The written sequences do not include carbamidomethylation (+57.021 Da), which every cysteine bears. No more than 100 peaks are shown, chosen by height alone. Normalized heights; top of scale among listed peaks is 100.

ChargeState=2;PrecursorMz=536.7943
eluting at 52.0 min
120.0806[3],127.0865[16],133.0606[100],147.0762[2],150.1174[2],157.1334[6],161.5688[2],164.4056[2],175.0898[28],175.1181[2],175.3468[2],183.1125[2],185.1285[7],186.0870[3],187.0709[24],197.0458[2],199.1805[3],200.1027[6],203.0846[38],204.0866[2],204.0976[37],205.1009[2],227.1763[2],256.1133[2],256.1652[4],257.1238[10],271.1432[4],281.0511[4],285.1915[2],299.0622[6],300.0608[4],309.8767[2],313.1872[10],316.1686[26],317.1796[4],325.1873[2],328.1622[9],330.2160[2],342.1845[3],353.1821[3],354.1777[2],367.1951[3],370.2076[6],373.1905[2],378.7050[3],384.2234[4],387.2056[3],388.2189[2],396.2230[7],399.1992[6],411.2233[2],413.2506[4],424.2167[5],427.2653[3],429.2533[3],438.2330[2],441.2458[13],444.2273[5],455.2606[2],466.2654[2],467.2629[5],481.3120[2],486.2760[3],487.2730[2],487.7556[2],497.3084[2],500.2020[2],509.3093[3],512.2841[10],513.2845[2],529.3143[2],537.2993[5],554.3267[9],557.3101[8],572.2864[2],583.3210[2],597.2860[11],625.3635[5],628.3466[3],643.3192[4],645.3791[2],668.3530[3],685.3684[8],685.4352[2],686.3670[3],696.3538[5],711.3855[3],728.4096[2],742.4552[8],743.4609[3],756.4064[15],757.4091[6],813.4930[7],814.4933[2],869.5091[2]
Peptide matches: {"AMLLGAQALAN": 0.99}
Elemental formula: C46H81N13O14S; Precursor error: -0.6 ppm; Explained intensity: 61%; Bonds covered: 9 of 10; Order taken from the database: A1-M2
Fragment assignments:
133.0606  y1
157.1334  internal AL-CO
175.0898  a2
185.1285  internal AL
186.0870  y2-H2O
187.0709  y2-NH3
199.1805  internal LL-CO
200.1027  internal AQ
203.0846  b2
204.0866  b2 M+1
204.0976  y2
205.1009  y2 M+1
227.1763  internal LL
256.1652  internal ALA
257.1238  internal GAQ
313.1872  internal QAL
316.1686  b3
317.1796  y3
328.1622  internal GAQA
370.2076  y4-H2O
384.2234  internal AQAL
388.2189  y4
429.2533  b4
486.2760  b5
529.3143  a6
557.3101  b6
685.3684  b7
686.3670  b7 M+1
728.4096  a8
756.4064  b8
757.4091  b8 M+1

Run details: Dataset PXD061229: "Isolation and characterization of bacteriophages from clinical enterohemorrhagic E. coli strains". The protease here was trypsin. The measurements used Orbitrap Fusion Lumos as the mass spectrometer and HCD for fragmentation.